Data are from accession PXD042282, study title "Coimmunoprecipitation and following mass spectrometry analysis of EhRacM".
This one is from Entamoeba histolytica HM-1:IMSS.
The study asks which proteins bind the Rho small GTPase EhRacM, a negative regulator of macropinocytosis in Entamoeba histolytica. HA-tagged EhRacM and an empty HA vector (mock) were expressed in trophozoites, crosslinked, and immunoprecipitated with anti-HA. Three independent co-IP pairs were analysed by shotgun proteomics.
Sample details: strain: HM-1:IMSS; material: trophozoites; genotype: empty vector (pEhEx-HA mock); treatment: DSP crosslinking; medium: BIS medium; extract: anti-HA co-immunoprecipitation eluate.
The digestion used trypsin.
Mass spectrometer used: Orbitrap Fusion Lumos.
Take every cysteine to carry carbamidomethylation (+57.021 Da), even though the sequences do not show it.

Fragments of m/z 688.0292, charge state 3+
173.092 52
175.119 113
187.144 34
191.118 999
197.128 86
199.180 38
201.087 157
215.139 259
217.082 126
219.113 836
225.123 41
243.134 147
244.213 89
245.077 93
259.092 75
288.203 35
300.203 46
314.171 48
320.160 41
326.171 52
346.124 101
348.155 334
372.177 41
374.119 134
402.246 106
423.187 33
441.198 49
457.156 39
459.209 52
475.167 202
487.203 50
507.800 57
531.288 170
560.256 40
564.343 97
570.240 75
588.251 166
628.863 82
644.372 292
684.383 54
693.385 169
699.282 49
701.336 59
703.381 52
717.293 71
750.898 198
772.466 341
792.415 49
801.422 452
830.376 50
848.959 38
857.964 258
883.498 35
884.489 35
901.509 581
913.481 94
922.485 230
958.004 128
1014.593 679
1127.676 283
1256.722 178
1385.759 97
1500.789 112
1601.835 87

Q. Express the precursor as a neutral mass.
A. 2061.066 Da [(m/z − 1.00728) × 3].

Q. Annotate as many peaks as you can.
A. y1 +R at 175.12, y2 +L at 288.20, y3 +N at 402.25, y4 +E at 531.29, y5 +L at 644.37, y6 +K at 772.47, y7 +E at 901.51, y8 +I at 1014.59, y8++ at 507.80, y9 +I at 1127.68, y9++ at 564.34, y10 +E at 1256.72, y10++ at 628.86, y11 +E at 1385.76, y11++ at 693.39, y12 +D at 1500.79, y12++ at 750.90, y13 +T at 1601.84, y13++ at 801.42, y14++ +L at 857.96, y15++ +E at 922.49, y16++ +A at 958.00, b2 +FA at 219.11, b3 +E at 348.16, y7-H2O at 883.50, y7-NH3 at 884.49, y11-H2O++ at 684.38, y13-H2O++ at 792.42, y14-H2O++ at 848.96, y15-H2O++ at 913.48, b12-NH3++ at 701.34, a2 at 191.12, a3 at 320.16, internal AE-CO at 173.09, internal LT-CO at 187.14, internal LT-H2O at 197.13, internal AE at 201.09, internal LT at 215.14, internal TD at 217.08, internal EL-H2O at 225.12, internal EL at 243.13, internal DE at 245.08, internal EE at 259.09, internal AEL at 314.17, internal TDE at 346.12, internal EEI at 372.18, internal DEE at 374.12, internal ELTD at 459.21, internal TDEE at 475.17, internal DEEI at 487.20

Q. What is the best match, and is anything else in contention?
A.
1. FAELTDEEIIEKLENLR	99%

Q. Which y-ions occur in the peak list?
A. y1, y2, y3, y4, y5, y6, y7, y8, y9, y10, y11, y12, y13, y14, y15 and y16.

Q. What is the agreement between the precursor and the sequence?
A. Theory gives m/z 688.0283; the error is then +1.3 ppm.